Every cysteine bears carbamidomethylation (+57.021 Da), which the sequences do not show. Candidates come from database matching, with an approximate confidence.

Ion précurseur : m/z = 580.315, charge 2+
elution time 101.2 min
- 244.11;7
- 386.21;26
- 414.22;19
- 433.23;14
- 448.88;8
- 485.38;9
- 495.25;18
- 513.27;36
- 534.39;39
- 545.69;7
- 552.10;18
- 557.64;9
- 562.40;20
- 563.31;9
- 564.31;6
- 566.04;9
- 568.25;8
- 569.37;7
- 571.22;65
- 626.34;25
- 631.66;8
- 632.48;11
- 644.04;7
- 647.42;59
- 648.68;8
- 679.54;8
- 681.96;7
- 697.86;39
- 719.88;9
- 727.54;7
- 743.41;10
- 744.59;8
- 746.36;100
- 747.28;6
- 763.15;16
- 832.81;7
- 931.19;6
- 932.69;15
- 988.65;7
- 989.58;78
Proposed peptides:
1. GLGWVLTYDK(+8) (0.99)
PTMs: a heavy SILAC label on K10
Chemical formula: C49[13C]6H82N10[15N]2O15
Monoisotopic mass: 1158.6165 Da
Share of listed intensity explained: 69%
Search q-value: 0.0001
Measured neutral mass: 1158.615 Da
Order not fixed by the main ion series: Y8-K10
Peaks accounted for:
386.21 a(4)
414.22 b(4)
433.23 y(3)
485.38 a(5)
495.25 b(5)-H2O or y(8)^2
513.27 b(5)
534.39 y(4)
552.10 y(9)^2
571.22 precursor-H2O^2
626.34 b(6)
647.42 y(5)
727.54 b(7)
746.36 y(6)
747.28 y(6) M+1
932.69 y(7)
989.58 y(8)

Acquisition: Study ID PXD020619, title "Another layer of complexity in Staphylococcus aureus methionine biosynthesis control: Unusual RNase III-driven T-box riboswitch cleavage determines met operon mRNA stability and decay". Species sampled: Staphylococcus aureus subsp. aureus str. Newman. Digestion of the proteins employed trypsin. The technique used to fragment the peptides was CID. Fragment masses are of low resolution, good to about 0.5 m/z.